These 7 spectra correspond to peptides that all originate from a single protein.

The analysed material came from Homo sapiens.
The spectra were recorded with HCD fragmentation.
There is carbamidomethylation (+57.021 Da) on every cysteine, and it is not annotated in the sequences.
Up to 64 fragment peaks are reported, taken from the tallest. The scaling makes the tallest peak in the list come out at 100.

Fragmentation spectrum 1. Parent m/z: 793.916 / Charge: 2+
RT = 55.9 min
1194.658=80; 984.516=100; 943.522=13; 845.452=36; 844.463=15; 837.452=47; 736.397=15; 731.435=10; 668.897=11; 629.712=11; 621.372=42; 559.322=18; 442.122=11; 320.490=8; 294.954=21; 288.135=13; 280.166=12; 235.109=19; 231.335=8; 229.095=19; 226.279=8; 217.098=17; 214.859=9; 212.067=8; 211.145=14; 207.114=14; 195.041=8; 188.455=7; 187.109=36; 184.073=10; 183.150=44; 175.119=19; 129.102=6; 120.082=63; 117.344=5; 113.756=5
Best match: FSASPIFTDTVVFR
Probability: 0.99
Peak annotations: {"y1": 175.119, "y5": 621.372, "y6": 736.397, "y7": 837.452, "y8": 984.516, "y10": 1194.658, "b2": 235.109, "b2-H2O": 217.098, "b3-H2O": 288.135, "a2": 207.114, "int. PI-CO": 183.150, "int. PI": 211.145, "F immonium": 120.082}

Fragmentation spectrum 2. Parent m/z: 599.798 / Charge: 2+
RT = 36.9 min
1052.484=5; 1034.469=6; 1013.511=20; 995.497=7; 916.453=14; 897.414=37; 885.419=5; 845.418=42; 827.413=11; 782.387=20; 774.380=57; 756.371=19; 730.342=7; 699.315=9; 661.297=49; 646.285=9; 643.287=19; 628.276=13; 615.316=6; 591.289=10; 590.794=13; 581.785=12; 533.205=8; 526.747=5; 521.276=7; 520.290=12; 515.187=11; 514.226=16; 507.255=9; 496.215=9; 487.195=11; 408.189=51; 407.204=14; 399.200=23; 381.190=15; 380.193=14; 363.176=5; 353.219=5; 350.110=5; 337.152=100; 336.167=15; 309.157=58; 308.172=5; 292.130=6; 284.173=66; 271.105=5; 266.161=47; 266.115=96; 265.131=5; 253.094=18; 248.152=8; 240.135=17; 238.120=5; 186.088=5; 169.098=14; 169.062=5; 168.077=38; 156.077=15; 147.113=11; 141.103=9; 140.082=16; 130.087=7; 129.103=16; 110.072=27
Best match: QGPAALFDDHK
Probability: 0.99
Peak annotations: {"y1": 147.113, "y2": 284.173, "y3": 399.200, "y4": 514.226, "y5": 661.297, "y6": 774.380, "y7": 845.418, "y8": 916.453, "y9": 1013.511, "y9^2+": 507.255, "b2": 186.088, "b10": 1052.484, "b10^2+": 526.747, "y1-H2O": 129.103, "y1-NH3": 130.087, "y2-H2O": 266.161, "y3-H2O": 381.190, "y4-H2O": 496.215, "y5-H2O": 643.287, "y6-H2O": 756.371, "y7-H2O": 827.413, "y9-H2O": 995.497, "b2-H2O": 168.077, "b2-NH3": 169.062, "b3-H2O": 265.131, "b3-NH3": 266.115, "b4-H2O": 336.167, "b4-NH3": 337.152, "b5-H2O": 407.204, "b5-NH3": 408.189, "b6-H2O": 520.290, "b6-NH3": 521.276, "b8-H2O": 782.387, "b9-H2O": 897.414, "b10-H2O": 1034.469, "parent-H2O^2+": 590.794, "parent-NH3^2+": 591.289, "int. PA-CO": 141.103, "int. PA": 169.098, "int. PAA": 240.135, "int. DH": 253.094, "int. PAAL": 353.219, "int. FDDH": 515.187, "int. PAALFD": 615.316, "H immonium": 110.072}

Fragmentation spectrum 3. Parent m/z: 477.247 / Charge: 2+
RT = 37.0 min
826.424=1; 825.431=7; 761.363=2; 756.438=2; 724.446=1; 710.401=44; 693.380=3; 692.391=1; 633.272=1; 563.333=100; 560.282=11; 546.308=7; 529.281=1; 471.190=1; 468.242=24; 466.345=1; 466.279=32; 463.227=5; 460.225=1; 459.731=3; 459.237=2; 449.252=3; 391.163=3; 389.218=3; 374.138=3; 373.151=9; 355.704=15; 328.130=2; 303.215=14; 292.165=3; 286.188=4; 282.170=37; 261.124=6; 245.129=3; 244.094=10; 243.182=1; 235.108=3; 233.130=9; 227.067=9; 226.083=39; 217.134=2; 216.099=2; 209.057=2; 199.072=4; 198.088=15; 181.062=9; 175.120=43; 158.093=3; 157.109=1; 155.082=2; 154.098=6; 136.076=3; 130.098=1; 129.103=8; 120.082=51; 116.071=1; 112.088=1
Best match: QDFPYKR
Probability: 0.99
Peak annotations: {"y1": 175.120, "y2": 303.215, "y3": 466.279, "y4": 563.333, "y4^2+": 282.170, "y5": 710.401, "y5^2+": 355.704, "y6": 825.431, "b2": 244.094, "b3": 391.163, "y1-H2O": 157.109, "y1-NH3": 158.093, "y2-NH3": 286.188, "y3-NH3": 449.252, "y4-NH3": 546.308, "y5-NH3": 693.380, "b2-H2O": 226.083, "b2-NH3": 227.067, "b3-H2O": 373.151, "b3-NH3": 374.138, "b4-NH3": 471.190, "b5-H2O": 633.272, "b6-H2O": 761.363, "a2": 216.099, "parent-H2O^2+": 468.242, "int. FP-CO": 217.134, "int. PY-CO": 233.130, "int. FP": 245.129, "int. PY": 261.124, "int. YK": 292.165, "int. PYK": 389.218, "R-NH3 immonium": 112.088, "F immonium": 120.082, "Y immonium": 136.076}

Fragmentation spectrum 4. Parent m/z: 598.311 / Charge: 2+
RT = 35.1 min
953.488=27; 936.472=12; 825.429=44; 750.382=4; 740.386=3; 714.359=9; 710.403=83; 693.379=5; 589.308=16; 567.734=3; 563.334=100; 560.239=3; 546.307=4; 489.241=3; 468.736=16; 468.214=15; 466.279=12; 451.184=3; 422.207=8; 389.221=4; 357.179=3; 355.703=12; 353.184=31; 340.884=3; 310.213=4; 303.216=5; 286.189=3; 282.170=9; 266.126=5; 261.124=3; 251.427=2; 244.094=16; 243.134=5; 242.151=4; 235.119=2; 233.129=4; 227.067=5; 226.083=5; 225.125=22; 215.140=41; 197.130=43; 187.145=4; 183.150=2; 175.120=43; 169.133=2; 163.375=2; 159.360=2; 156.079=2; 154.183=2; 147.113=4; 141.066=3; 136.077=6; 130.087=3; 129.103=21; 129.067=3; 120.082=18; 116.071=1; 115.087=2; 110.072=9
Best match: ELQDFPYKR
Probability: 0.99
Peak annotations: {"y1": 175.120, "y2": 303.216, "y3": 466.279, "y4": 563.334, "y4^2+": 282.170, "y5": 710.403, "y5^2+": 355.703, "y6": 825.429, "y7": 953.488, "b2": 243.134, "y2-NH3": 286.189, "y4-NH3": 546.307, "y5-NH3": 693.379, "y7-NH3^2+": 468.736, "b2-H2O": 225.125, "b3-H2O": 353.184, "b4-H2O": 468.214, "a2": 215.140, "parent-H2O^2+": 589.308, "int. PY-CO": 233.129, "int. LQ": 242.151, "int. QD": 244.094, "int. PY": 261.124, "int. LQD": 357.179, "int. PYK": 389.221, "F immonium": 120.082, "Y immonium": 136.077}

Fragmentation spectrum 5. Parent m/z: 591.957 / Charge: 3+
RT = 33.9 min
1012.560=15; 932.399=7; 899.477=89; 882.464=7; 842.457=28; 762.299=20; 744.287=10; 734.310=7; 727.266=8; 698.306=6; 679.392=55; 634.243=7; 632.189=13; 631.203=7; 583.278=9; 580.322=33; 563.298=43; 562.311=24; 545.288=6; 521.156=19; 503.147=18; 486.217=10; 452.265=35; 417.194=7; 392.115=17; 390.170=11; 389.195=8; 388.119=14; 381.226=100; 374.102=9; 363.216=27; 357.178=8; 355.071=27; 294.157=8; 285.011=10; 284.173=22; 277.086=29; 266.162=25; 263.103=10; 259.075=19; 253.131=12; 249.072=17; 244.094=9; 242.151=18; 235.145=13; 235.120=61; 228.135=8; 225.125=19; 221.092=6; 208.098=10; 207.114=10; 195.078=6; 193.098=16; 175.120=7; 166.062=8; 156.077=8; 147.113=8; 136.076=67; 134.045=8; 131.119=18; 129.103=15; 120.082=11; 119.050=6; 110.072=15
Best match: IQDEM(+15.99)ELGYVQAPHK
Probability: 0.99
Peak annotations: {"y1": 147.113, "y2": 284.173, "y3": 381.226, "y4": 452.265, "y5": 580.322, "y6": 679.392, "y7": 842.457, "y8": 899.477, "y9": 1012.560, "b2": 242.151, "b3": 357.178, "b4": 486.217, "b6": 762.299, "b8": 932.399, "y1-H2O": 129.103, "y2-H2O": 266.162, "y3-H2O": 363.216, "y5-NH3": 563.298, "b2-NH3": 225.125, "b6-CH4SO": 698.306, "b6-H2O": 744.287, "a6": 734.310, "int. GY-CO": 193.098, "int. GY": 221.092, "int. VQ": 228.135, "int. PH": 235.120, "int. QD": 244.094, "int. EM(+15.99)-H2O": 259.075, "int. EM(+15.99)": 277.086, "int. DEM(+15.99)-H2O": 374.102, "int. M(+15.99)EL": 390.170, "int. DEM(+15.99)": 392.115, "int. DEM(+15.99)E": 521.156, "H immonium": 110.072, "Y immonium": 136.076}

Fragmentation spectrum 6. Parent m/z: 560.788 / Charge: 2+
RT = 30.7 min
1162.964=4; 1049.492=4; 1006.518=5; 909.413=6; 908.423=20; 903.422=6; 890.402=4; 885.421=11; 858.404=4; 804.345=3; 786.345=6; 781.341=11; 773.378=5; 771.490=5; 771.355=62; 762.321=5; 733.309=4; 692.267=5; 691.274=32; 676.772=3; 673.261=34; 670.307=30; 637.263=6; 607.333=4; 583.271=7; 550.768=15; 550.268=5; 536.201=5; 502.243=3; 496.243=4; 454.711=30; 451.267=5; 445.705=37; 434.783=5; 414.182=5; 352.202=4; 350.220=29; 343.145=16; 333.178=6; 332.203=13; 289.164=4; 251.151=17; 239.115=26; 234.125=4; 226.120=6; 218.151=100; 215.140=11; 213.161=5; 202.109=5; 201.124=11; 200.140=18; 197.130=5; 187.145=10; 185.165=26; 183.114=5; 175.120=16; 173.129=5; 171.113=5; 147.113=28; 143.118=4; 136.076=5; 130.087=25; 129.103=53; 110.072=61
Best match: VLHTSSYDAK
Probability: 0.99
Peak annotations: {"y1": 147.113, "y2": 218.151, "y3": 333.178, "y4": 496.243, "y5": 583.271, "y6": 670.307, "y7": 771.355, "y8": 908.423, "y8^2+": 454.711, "b2": 213.161, "b3": 350.220, "b4": 451.267, "b8": 903.422, "y1-H2O": 129.103, "y1-NH3": 130.087, "y2-H2O": 200.140, "y2-NH3": 201.124, "y8-H2O": 890.402, "y8-H2O^2+": 445.705, "y9-H2O^2+": 502.243, "b8-H2O": 885.421, "a2": 185.165, "int. HT": 239.115, "int. LH": 251.151, "int. LHT": 352.202, "H immonium": 110.072, "Y immonium": 136.076}

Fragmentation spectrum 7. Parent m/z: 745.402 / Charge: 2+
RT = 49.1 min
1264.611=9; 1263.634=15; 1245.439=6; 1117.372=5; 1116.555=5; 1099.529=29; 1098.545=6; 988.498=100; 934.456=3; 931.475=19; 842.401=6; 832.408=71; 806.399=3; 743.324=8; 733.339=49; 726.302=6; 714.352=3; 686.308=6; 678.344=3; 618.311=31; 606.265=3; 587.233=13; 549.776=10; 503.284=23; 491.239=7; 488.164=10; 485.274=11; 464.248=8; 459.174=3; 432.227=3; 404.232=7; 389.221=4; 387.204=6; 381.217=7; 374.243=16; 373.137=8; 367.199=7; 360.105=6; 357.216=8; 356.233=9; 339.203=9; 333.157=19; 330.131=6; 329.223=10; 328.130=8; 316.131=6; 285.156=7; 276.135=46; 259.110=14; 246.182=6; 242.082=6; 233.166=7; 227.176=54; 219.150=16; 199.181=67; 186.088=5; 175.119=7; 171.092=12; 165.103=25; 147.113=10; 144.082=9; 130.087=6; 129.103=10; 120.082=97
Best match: LLFQGVVDDEQVK
Probability: 0.99
Peak annotations: {"y1": 147.113, "y2": 246.182, "y4": 503.284, "y5": 618.311, "y6": 733.339, "y7": 832.408, "y8": 931.475, "y9": 988.498, "y11": 1263.634, "b2": 227.176, "b3": 374.243, "b10": 1116.555, "y1-H2O": 129.103, "y1-NH3": 130.087, "y3-NH3": 357.216, "y10-H2O^2+": 549.776, "b3-H2O": 356.233, "b4-NH3": 485.274, "b10-H2O": 1098.545, "b10-NH3": 1099.529, "a2": 199.181, "int. QG": 186.088, "int. FQ": 276.135, "int. QGV": 285.156, "int. VDD": 330.131, "int. FQG": 333.157, "int. DDE": 360.105, "int. DEQ": 373.137, "int. LFQ": 389.221, "int. FQGV": 432.227, "int. VDDE": 459.174, "int. DDEQ": 488.164, "F immonium": 120.082}

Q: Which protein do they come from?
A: Protein-arginine deiminase type-3 (PADI3, Q9ULW8).

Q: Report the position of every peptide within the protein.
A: QGPAALFDDHK (188-198), VLHTSSYDAK (200-209), FSASPIFTDTVVFR (279-292), IQDEMELGYVQAPHK (348-362), ELQDFPYKR (375-383), QDFPYKR (377-383), LLFQGVVDDEQVK (512-524).

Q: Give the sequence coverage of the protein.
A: Sequence coverage is 11% (72 of 664 residues).